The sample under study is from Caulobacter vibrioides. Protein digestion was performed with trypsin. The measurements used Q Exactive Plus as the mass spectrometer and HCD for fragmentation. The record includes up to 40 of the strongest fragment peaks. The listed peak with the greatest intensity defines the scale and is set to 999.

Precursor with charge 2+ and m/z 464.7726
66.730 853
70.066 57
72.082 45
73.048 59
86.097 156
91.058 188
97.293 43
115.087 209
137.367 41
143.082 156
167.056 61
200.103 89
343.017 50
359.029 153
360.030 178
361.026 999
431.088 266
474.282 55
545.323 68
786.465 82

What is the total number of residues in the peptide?
Residues: 9.

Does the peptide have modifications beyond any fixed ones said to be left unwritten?
No.

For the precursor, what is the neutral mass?
927.531 Da, from (m/z − 1.00728) × 2.

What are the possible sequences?
AAGALAWLR
Match confidence: confident
Close rivals: none

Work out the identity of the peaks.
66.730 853 unassigned
70.066 57 unassigned
72.082 45 unassigned
73.048 59 unassigned
86.097 156 imm L/I
91.058 188 unassigned
97.293 43 unassigned
115.087 209 a2
137.367 41 unassigned
143.082 156 b2
167.056 61 unassigned
200.103 89 b3
343.017 50 unassigned
359.029 153 unassigned
360.030 178 unassigned
361.026 999 unassigned
431.088 266 unassigned
474.282 55 y3
545.323 68 y4
786.465 82 y7

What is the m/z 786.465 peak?
That peak, m/z 786.465, is y7: the last 7 residues (GALAWLR), charge 1+.

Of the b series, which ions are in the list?
b2 and b3.